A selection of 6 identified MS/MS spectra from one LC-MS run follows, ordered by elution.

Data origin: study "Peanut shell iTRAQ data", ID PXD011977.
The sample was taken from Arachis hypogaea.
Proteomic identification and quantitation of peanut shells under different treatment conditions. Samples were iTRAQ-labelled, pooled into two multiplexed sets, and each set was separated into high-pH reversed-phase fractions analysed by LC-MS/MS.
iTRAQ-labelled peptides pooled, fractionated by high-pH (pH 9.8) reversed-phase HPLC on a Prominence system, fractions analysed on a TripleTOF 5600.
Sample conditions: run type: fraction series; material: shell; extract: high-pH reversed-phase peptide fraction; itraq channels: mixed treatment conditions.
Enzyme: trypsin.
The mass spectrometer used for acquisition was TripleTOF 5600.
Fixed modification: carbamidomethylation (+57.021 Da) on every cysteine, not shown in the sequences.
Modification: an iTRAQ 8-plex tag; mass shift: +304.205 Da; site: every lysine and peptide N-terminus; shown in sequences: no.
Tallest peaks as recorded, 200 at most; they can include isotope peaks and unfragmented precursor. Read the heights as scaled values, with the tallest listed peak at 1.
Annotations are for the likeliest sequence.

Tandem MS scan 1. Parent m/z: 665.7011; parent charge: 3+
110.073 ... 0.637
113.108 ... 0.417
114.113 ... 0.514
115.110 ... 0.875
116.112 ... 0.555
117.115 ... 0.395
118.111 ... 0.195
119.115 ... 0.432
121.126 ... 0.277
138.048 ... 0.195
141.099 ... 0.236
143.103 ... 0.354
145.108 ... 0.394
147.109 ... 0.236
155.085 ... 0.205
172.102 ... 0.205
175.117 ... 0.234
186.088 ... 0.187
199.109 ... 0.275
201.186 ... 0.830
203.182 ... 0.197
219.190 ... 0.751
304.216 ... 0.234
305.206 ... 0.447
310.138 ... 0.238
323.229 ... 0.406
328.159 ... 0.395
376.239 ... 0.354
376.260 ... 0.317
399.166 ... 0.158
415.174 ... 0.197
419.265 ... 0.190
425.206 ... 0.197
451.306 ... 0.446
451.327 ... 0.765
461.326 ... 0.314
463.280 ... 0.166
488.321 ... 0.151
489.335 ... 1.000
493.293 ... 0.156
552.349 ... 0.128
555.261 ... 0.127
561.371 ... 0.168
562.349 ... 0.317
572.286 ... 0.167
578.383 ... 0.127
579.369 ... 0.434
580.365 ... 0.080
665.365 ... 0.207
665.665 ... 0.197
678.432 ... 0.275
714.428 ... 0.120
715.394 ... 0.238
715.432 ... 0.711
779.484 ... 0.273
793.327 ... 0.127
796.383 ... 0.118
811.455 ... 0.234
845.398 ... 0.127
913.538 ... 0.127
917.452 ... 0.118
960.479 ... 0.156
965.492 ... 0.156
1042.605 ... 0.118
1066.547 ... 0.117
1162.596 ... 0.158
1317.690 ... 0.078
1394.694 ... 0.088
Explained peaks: 451.327 -> y1 +K; 579.369 -> y2 +Q; 779.484 -> y4 +TV; 489.335 -> b2 +AL; 715.432 -> b4 +PE; 913.538 -> b6 +PT; 1317.690 -> b10; 561.371 -> y2-H2O; 562.349 -> y2-NH3; 425.206 -> int. PEPT; 113.108 -> reporter ion; 114.113 -> reporter ion; 115.110 -> reporter ion; 116.112 -> reporter ion; 117.115 -> reporter ion; 118.111 -> reporter ion; 119.115 -> reporter ion
Putative peptide: ALPEPTESSTVQK, probability 99%

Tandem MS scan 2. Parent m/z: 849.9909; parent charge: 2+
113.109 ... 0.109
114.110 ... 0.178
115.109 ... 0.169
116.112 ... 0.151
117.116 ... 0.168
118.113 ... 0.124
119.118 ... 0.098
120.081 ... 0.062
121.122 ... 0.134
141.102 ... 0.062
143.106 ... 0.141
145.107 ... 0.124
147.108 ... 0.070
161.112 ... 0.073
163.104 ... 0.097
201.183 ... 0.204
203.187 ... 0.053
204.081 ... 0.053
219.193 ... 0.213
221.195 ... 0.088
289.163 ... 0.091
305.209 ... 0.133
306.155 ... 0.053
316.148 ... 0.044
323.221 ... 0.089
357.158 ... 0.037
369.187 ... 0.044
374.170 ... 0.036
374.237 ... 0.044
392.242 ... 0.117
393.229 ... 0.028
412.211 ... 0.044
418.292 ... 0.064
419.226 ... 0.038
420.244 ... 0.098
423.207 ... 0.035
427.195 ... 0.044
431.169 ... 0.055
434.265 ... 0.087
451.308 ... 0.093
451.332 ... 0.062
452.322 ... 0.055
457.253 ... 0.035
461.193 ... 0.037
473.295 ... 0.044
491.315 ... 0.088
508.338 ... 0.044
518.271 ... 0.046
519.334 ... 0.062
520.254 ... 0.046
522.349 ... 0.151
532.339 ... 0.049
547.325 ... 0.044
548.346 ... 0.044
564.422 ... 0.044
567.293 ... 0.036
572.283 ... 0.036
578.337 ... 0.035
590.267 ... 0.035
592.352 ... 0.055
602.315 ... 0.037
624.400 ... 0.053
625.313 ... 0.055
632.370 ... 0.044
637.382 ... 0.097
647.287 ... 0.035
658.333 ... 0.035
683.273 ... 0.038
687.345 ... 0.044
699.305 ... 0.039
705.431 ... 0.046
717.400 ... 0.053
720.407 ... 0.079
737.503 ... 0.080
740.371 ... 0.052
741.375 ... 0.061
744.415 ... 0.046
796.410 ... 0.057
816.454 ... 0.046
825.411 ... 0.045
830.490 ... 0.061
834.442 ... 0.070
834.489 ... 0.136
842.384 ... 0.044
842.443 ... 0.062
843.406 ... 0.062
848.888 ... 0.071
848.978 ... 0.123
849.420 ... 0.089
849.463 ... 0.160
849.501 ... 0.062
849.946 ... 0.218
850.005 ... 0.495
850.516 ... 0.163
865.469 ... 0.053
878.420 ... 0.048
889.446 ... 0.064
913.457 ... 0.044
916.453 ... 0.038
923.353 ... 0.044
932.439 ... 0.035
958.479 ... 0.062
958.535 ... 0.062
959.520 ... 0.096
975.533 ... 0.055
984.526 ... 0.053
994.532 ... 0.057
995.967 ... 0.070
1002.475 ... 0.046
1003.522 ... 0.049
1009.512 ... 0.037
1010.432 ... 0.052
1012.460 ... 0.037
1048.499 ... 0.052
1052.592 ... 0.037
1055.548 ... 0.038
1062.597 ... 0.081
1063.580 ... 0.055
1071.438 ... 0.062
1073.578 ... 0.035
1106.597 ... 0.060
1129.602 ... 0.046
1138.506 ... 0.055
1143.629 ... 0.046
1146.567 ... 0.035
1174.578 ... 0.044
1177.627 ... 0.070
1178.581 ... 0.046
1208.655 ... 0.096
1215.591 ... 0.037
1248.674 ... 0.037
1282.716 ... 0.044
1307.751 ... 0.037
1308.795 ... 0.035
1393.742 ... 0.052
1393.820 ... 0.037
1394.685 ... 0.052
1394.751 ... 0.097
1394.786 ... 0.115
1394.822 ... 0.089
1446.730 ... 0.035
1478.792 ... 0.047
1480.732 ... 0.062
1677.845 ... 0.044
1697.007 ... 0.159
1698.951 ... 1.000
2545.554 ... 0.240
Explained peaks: 451.308 -> y1 +K; 522.349 -> y2 +A; 637.382 -> y3 +D; 994.532 -> y6 +ELD; 1208.655 -> y8 +TL; 1307.751 -> y9 +V; 392.242 -> b1 +S; 491.315 -> b2 +V; 592.352 -> b3 +T; 705.431 -> b4 +L; 834.489 -> b5 +E; 1062.597 -> b7 +LD; 1177.627 -> b8 +D; 1248.674 -> b9 +A; 473.295 -> b2-H2O; 305.209 -> intact tag; 113.109 -> reporter ion; 114.110 -> reporter ion; 115.109 -> reporter ion; 116.112 -> reporter ion; 117.116 -> reporter ion; 118.113 -> reporter ion; 119.118 -> reporter ion; 121.122 -> reporter ion
Putative peptide: SVTLELDDAK, probability 90%

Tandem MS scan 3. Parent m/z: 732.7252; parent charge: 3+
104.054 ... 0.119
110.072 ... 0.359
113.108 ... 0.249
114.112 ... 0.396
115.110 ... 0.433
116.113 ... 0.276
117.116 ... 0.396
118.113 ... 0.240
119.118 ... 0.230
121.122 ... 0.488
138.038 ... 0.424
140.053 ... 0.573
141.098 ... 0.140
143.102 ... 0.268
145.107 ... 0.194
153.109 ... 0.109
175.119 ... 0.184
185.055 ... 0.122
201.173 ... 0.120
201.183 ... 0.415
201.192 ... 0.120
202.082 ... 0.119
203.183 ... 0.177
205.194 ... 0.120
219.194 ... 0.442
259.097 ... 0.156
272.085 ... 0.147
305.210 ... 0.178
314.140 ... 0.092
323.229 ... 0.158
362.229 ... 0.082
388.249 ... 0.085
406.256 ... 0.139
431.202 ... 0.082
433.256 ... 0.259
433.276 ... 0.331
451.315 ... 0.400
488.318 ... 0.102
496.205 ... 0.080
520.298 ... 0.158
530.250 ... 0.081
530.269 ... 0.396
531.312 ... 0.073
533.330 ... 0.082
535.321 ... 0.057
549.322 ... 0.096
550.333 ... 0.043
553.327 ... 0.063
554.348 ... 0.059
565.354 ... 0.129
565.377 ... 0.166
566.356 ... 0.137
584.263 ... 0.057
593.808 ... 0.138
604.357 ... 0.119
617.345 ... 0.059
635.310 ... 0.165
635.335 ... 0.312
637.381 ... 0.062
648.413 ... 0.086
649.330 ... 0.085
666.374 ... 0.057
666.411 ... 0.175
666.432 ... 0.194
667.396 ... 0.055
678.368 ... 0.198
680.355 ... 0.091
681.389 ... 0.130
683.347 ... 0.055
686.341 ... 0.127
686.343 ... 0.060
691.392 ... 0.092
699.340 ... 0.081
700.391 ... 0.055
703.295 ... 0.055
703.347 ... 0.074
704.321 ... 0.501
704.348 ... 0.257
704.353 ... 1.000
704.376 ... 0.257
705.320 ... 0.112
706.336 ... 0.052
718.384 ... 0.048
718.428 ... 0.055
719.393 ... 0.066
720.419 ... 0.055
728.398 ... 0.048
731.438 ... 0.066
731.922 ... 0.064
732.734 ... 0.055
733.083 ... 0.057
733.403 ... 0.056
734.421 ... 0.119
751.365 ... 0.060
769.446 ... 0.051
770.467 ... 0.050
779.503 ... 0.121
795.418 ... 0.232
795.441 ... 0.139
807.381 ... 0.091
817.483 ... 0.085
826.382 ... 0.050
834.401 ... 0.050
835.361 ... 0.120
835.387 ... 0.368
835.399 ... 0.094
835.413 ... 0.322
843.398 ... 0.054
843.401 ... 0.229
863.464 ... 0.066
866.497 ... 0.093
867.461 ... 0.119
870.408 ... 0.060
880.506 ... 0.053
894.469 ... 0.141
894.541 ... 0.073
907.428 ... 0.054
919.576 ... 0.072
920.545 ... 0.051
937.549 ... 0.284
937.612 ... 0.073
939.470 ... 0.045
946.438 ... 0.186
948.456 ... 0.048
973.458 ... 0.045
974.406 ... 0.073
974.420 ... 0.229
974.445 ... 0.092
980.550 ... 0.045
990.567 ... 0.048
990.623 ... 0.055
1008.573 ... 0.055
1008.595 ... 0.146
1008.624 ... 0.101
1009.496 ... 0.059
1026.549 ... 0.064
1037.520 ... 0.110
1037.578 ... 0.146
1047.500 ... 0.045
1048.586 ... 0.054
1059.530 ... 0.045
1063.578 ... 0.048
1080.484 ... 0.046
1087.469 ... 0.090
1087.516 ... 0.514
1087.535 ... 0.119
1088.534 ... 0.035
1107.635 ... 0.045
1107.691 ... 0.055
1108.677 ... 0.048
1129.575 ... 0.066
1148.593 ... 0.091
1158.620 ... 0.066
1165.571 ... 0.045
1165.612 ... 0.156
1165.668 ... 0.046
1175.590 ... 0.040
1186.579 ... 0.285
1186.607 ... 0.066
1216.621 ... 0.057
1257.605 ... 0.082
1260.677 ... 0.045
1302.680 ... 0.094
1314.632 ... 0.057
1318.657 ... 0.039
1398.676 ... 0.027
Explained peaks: 175.119 -> y1 +R; 488.318 -> y4 +TLV; 817.483 -> y7 +VTE; 980.550 -> y8 +Y; 1037.578 -> y9 +G; 1165.612 -> y10 +Q; 1302.680 -> y11 +H; 406.256 -> b1 +T; 553.327 -> b2 +F; 681.389 -> b3 +Q; 795.441 -> b4 +N; 1216.621 -> b8; 700.391 -> y6-H2O; 1148.593 -> y10-NH3; 535.321 -> b2-H2O; 732.734 -> precursor+++; 110.072 -> immonium H; 305.210 -> intact tag; 113.108 -> reporter ion; 114.112 -> reporter ion; 115.110 -> reporter ion; 116.113 -> reporter ion; 117.116 -> reporter ion; 118.113 -> reporter ion; 119.118 -> reporter ion; 121.122 -> reporter ion
Putative peptide: TFQNVHQGYVTETLVR, probability 90%

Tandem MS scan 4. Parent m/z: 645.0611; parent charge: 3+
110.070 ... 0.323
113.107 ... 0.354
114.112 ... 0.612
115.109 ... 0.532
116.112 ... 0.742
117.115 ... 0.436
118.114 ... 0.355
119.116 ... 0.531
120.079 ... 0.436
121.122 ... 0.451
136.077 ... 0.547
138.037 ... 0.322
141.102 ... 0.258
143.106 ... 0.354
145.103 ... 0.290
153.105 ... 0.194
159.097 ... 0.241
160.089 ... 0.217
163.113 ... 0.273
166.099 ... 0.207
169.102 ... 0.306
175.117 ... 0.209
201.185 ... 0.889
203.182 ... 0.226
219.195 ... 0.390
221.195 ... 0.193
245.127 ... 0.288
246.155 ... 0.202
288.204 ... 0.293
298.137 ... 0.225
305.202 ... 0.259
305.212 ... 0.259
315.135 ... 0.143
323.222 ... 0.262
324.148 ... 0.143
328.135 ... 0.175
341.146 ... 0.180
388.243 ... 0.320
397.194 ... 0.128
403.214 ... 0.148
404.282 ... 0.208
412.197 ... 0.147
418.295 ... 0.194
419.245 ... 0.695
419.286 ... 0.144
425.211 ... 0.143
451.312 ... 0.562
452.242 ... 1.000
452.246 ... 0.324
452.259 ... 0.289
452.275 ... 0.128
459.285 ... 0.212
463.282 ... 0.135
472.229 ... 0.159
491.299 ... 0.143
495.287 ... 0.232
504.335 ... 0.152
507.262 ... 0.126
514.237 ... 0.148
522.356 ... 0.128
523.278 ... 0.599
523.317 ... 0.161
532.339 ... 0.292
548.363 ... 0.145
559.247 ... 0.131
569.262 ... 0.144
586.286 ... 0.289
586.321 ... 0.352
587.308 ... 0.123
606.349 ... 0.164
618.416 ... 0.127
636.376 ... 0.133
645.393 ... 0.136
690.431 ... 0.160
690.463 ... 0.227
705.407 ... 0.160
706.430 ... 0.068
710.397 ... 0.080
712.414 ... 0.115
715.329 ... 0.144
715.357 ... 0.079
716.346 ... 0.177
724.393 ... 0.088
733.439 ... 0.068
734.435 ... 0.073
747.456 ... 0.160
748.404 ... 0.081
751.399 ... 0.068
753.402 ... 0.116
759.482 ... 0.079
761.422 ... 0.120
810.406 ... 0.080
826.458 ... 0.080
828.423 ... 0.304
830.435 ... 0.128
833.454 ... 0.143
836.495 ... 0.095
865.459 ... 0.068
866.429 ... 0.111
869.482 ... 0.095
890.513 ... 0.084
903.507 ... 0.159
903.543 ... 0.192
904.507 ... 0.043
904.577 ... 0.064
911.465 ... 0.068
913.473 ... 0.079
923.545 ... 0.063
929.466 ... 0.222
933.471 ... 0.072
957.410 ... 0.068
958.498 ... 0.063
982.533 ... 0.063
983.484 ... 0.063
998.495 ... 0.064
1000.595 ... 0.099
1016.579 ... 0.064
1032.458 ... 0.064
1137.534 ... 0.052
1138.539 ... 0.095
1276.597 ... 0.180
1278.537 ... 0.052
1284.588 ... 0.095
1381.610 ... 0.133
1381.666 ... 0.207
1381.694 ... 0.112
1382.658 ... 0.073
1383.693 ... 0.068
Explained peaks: 451.312 -> y1 +K; 522.356 -> y2 +A; 690.431 -> y4 +PA; 459.285 -> y6++ +QV; 418.295 -> b1 +I; 618.416 -> b3 +SI; 747.456 -> b4 +E; 903.543 -> b6 +VG; 706.430 -> y11-NH3++; 305.212 -> intact tag; 113.107 -> reporter ion; 114.112 -> reporter ion; 115.109 -> reporter ion; 116.112 -> reporter ion; 117.115 -> reporter ion; 118.114 -> reporter ion; 119.116 -> reporter ion; 121.122 -> reporter ion
Putative peptide: ISIEVGIQVPAAK, probability 90%
Protein: Bet v I/Major latex protein domain-containing protein (Ahy_A07g031750, A0A445C4Y7)

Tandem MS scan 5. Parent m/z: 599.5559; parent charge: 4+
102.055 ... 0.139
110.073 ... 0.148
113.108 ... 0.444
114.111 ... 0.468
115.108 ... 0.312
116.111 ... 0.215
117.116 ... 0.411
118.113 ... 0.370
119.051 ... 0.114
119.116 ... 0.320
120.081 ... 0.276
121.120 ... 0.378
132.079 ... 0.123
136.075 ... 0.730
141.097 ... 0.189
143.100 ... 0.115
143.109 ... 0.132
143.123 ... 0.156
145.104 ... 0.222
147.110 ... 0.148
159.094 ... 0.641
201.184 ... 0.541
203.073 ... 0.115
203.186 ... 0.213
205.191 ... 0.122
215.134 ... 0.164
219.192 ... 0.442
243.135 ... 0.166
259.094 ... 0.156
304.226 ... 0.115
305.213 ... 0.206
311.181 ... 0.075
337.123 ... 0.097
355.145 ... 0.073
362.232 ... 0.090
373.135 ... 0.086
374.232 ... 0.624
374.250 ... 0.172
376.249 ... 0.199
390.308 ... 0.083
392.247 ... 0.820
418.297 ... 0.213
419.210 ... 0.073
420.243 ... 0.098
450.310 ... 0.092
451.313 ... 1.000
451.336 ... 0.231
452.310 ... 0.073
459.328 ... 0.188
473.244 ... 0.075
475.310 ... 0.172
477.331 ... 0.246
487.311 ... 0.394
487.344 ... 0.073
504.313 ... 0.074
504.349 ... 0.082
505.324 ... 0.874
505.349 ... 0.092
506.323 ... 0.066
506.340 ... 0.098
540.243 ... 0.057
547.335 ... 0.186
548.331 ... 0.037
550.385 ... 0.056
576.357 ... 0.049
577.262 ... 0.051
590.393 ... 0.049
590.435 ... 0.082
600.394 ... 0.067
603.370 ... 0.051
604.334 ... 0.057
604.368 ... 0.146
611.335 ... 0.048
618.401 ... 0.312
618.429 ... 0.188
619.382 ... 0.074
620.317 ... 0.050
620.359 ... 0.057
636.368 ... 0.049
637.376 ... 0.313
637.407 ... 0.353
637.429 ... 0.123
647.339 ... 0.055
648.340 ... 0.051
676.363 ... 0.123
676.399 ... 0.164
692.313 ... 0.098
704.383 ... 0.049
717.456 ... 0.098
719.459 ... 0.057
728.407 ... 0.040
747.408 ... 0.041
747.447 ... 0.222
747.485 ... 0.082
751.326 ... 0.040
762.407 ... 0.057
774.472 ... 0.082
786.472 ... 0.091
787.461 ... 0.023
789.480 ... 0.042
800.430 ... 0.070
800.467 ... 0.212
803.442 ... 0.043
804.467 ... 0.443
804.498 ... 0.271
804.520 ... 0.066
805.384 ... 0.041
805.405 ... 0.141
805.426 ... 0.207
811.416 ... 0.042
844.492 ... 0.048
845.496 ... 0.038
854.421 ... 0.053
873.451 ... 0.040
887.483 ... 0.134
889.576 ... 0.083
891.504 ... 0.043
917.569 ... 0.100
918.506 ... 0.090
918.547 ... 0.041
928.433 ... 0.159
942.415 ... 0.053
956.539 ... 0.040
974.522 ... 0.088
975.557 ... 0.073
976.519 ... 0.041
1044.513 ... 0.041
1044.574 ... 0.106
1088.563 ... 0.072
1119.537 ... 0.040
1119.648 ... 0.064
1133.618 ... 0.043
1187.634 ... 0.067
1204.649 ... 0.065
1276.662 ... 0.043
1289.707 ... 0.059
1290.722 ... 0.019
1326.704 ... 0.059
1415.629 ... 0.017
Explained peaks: 451.313 -> y1 +K; 637.407 -> y2 +W; 800.467 -> y3 +Y; 887.483 -> y4 +S; 974.522 -> y5 +S; 1088.563 -> y6 +N; 1276.662 -> y8 +ST; 392.247 -> b1 +S; 505.324 -> b2 +I; 618.401 -> b3 +L; 747.447 -> b4 +E; 804.467 -> b5 +G; 917.569 -> b6 +L; 619.382 -> y2-H2O; 620.359 -> y2-NH3; 487.311 -> b2-H2O; 786.472 -> b5-H2O; 1289.707 -> b10-H2O; 477.331 -> a2; 719.459 -> a4; 102.055 -> immonium E; 136.075 -> immonium Y; 159.094 -> immonium W; 305.213 -> intact tag; 113.108 -> reporter ion; 114.111 -> reporter ion; 115.108 -> reporter ion; 116.111 -> reporter ion; 117.116 -> reporter ion; 118.113 -> reporter ion; 119.116 -> reporter ion; 121.120 -> reporter ion; 506.323 -> b2 isotope
Putative peptide: SILEGLSDSTNSSYWK, probability 99%
Protein: V-type proton ATPase subunit C (Ahy_A06g029519, A0A445CTJ8)

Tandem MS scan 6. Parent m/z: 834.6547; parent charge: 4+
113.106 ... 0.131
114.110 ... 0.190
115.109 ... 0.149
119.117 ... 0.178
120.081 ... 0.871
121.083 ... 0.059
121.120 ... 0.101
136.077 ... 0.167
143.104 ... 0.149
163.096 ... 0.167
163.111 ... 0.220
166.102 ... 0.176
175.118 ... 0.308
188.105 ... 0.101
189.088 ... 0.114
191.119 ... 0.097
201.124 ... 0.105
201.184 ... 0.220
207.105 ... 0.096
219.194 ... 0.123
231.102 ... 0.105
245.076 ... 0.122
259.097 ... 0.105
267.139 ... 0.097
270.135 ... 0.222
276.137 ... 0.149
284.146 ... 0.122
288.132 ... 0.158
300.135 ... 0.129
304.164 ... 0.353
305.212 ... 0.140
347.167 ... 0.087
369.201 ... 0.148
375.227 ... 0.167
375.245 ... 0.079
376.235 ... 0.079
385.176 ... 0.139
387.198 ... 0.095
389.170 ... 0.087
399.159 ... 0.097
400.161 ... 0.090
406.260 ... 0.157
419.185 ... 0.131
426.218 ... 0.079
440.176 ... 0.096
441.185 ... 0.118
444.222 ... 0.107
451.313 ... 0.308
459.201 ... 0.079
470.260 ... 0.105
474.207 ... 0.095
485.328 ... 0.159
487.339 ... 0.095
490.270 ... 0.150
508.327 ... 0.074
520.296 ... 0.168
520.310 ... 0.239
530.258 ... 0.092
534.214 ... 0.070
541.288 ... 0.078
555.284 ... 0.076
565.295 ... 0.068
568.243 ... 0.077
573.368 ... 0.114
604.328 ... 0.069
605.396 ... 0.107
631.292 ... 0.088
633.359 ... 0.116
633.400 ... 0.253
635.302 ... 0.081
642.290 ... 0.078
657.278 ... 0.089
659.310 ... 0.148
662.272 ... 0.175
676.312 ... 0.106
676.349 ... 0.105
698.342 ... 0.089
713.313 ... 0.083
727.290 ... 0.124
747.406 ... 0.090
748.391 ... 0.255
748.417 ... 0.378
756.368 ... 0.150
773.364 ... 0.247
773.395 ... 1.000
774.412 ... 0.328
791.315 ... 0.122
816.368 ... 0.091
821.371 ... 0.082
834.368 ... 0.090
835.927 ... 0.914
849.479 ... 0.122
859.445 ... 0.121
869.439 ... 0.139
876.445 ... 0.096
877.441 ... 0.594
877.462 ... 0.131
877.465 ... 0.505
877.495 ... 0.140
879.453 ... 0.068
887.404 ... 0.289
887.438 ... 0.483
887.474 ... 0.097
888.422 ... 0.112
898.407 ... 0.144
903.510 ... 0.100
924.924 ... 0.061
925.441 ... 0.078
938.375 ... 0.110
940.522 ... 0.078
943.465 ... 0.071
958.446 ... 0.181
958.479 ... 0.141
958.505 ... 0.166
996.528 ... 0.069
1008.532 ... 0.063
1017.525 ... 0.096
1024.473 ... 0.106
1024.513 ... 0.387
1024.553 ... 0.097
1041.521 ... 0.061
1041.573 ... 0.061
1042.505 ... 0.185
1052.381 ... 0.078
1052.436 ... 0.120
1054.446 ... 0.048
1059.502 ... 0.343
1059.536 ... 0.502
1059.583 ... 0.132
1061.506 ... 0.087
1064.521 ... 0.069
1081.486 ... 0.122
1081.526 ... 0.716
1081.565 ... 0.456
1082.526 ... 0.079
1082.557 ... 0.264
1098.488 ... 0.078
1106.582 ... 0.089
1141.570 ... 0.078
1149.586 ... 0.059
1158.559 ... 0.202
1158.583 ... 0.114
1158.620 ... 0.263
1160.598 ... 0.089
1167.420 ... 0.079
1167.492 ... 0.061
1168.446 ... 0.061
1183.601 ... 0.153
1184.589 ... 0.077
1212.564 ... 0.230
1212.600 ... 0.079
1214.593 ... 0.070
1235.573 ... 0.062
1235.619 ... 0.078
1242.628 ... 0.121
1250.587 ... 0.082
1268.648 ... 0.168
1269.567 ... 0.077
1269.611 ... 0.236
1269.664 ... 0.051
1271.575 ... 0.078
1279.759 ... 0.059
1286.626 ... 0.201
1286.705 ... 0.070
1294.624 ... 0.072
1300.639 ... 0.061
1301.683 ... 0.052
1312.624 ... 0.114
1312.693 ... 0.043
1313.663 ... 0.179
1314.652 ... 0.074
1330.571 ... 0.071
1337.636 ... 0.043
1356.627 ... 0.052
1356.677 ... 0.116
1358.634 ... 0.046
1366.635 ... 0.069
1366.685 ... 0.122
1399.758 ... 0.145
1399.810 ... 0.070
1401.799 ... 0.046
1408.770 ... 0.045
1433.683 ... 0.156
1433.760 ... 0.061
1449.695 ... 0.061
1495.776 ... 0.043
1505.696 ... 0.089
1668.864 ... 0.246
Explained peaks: 175.118 -> y1 +R; 490.270 -> y4 +DLS; 676.349 -> y5 +W; 773.395 -> y6 +P; 387.198 -> y6++; 887.438 -> y7 +N; 444.222 -> y7++; 958.479 -> y8 +A; 1059.536 -> y9 +T; 530.258 -> y9++; 1158.583 -> y10 +V; 1286.626 -> y11 +Q; 406.260 -> b1 +T; 520.310 -> b2 +N; 633.400 -> b3 +L; 748.417 -> b4 +D; 877.462 -> b5 +E; 1024.513 -> b6 +F; 1081.565 -> b7 +G; 1212.564 -> b8 +M; 1269.611 -> b9 +G; 1356.627 -> b10 +S; 659.310 -> y5-NH3; 756.368 -> y6-NH3; 869.439 -> y7-H2O; 1041.521 -> y9-H2O; 1042.505 -> y9-NH3; 1141.570 -> y10-NH3; 1268.648 -> y11-H2O; 859.445 -> b5-H2O; 1064.521 -> b7-NH3; 605.396 -> a3; 996.528 -> a6; 1184.589 -> a8; 389.170 -> int. TTEG; 305.212 -> intact tag; 113.106 -> reporter ion; 114.110 -> reporter ion; 115.109 -> reporter ion; 119.117 -> reporter ion; 121.120 -> reporter ion
Putative peptide: TNLDEFGMGSTTEGSAFQVTANPWDLSR, probability 99%
Protein: Glutamyl-tRNA(Gln) amidotransferase subunit A, chloroplastic/mitochondrial (GATA, A0A445EUX0)